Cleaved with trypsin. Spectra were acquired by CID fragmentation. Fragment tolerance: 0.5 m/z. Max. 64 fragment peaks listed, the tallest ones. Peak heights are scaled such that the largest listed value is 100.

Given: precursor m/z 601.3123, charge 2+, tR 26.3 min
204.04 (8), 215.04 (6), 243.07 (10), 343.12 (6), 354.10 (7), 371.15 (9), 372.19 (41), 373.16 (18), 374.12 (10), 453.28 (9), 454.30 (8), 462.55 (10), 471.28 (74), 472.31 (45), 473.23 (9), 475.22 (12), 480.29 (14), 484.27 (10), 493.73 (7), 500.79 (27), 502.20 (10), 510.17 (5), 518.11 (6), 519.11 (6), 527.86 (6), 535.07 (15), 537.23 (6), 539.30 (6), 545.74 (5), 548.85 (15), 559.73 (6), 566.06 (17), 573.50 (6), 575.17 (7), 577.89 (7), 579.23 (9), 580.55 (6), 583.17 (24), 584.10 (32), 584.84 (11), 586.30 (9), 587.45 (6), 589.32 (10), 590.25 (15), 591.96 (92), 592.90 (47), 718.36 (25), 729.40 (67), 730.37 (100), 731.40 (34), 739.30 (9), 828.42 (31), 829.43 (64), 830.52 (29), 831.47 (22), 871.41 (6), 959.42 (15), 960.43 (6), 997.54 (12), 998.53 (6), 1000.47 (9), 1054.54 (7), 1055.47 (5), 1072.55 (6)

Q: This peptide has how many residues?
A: Its length is 10 residues.

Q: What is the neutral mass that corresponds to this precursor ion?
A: It is 1200.610 Da, since (m/z − 1.00728) × 2 gives that value.

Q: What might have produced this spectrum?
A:
- IEQLQDTAQR: 0.99

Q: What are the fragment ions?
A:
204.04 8 ?
215.04 6 a2
243.07 10 b2
343.12 6 a3
354.10 7 b3-NH3
371.15 9 b3
372.19 41 ?
373.16 18 ?
374.12 10 ?
453.28 9 ?
454.30 8 ?
462.55 10 ?
471.28 74 ?
472.31 45 ?
473.23 9 ?
475.22 12 y4
480.29 14 y8++
484.27 10 b4
493.73 7 ?
500.79 27 ?
502.20 10 ?
510.17 5 ?
518.11 6 ?
519.11 6 ?
527.86 6 ?
535.07 15 ?
537.23 6 ?
539.30 6 ?
545.74 5 ?
548.85 15 ?
559.73 6 ?
566.06 17 ?
573.50 6 ?
575.17 7 ?
577.89 7 ?
579.23 9 ?
580.55 6 ?
583.17 24 ?
584.10 32 ?
584.84 11 ?
586.30 9 ?
587.45 6 ?
589.32 10 ?
590.25 15 y5
591.96 92 precursor-H2O++
592.90 47 ?
718.36 25 y6
729.40 67 ?
730.37 100 ?
731.40 34 ?
739.30 9 ?
828.42 31 b7
829.43 64 ?
830.52 29 ?
831.47 22 y7
871.41 6 a8
959.42 15 y8
960.43 6 y8 M+1
997.54 12 ?
998.53 6 ?
1000.47 9 ?
1054.54 7 ?
1055.47 5 ?
1072.55 6 ?

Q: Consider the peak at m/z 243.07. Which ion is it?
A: m/z 243.07 is assigned as b2, that is, the first 2 residues (IE), charge 1+.

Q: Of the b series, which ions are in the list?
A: b2, b3, b4 and b7.

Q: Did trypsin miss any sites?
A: There are none.